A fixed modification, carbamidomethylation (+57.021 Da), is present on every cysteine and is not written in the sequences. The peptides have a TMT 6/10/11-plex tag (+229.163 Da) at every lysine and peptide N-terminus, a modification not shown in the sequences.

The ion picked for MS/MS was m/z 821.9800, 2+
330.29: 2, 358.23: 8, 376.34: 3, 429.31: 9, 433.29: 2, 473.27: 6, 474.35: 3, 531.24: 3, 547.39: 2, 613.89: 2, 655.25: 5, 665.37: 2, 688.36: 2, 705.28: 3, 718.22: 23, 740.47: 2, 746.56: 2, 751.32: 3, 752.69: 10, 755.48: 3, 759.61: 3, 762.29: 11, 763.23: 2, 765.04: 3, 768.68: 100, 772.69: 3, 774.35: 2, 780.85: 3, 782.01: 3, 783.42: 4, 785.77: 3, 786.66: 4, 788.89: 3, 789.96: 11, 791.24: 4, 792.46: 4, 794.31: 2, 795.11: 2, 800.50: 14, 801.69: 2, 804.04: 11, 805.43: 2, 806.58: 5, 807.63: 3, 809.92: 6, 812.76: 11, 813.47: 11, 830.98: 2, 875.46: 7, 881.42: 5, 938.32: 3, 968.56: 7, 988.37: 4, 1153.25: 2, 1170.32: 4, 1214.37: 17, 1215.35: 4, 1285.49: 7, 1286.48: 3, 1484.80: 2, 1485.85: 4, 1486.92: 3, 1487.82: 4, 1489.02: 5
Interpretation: QAPEILGSANGK
Estimated probability: 99%
Elemental formula: C66[13C]8H125N17[15N]2O22; Share of listed intensity explained: 50%; Bond coverage: 9 of 11; From protein: Histone-lysine N-methyltransferase NSD2 (NSD2, O96028); Stretches of unproven order: P3-E4, S8-A9
Assignments:
376.34	y1
429.31	b2
433.29	y2
547.39	y3
655.25	b4
688.36	y5-NH3
705.28	y5
740.47	a5
751.32	b5-NH3
762.29	y6
763.23	y6 iso1
768.68	b5
812.76	parent-H2O++
875.46	y7
881.42	b6
938.32	b7
988.37	y8
1214.37	y10
1215.35	y10 iso1
1285.49	y11
1286.48	y11 iso1

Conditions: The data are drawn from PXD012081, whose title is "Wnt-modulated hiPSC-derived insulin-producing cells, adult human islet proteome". The biological material was derived from Homo sapiens. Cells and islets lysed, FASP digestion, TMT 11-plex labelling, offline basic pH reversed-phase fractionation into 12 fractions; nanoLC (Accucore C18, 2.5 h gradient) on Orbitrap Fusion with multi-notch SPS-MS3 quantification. Experimental condition: run type: fraction series; material: hiPSC-derived pancreatic endocrine cells and adult pancreatic islets (mixed in TMT pool); extract: basic pH reversed-phase peptide fraction. Proteolytic enzyme: trypsin. Instrument: Orbitrap Fusion, CID. MS2 resolution: low (0.5 m/z tolerance).